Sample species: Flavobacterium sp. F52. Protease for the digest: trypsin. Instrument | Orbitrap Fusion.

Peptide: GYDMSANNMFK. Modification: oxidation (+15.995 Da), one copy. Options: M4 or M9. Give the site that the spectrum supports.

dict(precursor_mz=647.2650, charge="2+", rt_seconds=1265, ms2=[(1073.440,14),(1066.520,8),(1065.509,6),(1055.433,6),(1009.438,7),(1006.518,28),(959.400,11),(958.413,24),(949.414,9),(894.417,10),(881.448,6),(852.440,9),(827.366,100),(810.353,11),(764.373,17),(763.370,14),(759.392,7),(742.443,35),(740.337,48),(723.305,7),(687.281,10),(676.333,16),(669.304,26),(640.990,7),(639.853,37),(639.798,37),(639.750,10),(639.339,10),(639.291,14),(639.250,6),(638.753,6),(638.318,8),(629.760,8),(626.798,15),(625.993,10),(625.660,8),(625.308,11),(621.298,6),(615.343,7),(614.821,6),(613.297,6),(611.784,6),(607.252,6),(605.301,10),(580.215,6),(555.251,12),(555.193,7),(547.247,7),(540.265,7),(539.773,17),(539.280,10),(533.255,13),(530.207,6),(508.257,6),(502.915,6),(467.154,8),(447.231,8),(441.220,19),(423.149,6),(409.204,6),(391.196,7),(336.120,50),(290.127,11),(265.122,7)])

The evidence from y5 at 669.304, y6 at 740.337 and y7 at 827.366 fits M9 and not M4. The modification is located at M9, i.e. GYDMSANNM(+15.99)FK.

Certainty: confident, 99%
Marked peaks:
336.12	b3
441.22	y3
467.15	b4
555.25	y4
605.30	y5-CH4SO
638.75	precursor-NH3^2
639.25	precursor-NH3^2 M+1
669.30	y5
723.31	y6-NH3
740.34	y6
763.37	y7-CH4SO
810.35	y7-NH3
827.37	y7
894.42	y8-CH4SO
958.41	y8
1009.44	y9-CH4SO
1055.43	y9-H2O
1073.44	y9